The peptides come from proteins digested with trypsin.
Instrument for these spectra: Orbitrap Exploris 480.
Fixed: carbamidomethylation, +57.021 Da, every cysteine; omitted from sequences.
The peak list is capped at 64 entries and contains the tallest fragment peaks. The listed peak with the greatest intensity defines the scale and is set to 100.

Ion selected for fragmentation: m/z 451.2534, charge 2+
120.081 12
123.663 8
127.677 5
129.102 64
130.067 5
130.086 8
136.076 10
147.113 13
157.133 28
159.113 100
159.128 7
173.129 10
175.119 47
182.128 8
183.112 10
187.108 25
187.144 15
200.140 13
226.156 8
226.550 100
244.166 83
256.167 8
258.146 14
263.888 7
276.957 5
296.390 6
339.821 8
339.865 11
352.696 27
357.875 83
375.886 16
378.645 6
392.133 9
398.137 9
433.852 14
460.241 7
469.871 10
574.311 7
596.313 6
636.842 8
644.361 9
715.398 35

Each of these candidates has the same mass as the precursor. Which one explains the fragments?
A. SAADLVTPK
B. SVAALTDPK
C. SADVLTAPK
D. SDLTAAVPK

Which one? B, SVAALTDPK.

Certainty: almost certain
Assigned peaks:
147.11	y1
244.17	y2
460.24	y4
644.36	y6
715.40	y7
187.11	b2
258.15	b3
129.10	y1-H2O
130.09	y1-NH3
226.16	y2-H2O
159.11	a2
256.17	internal AAL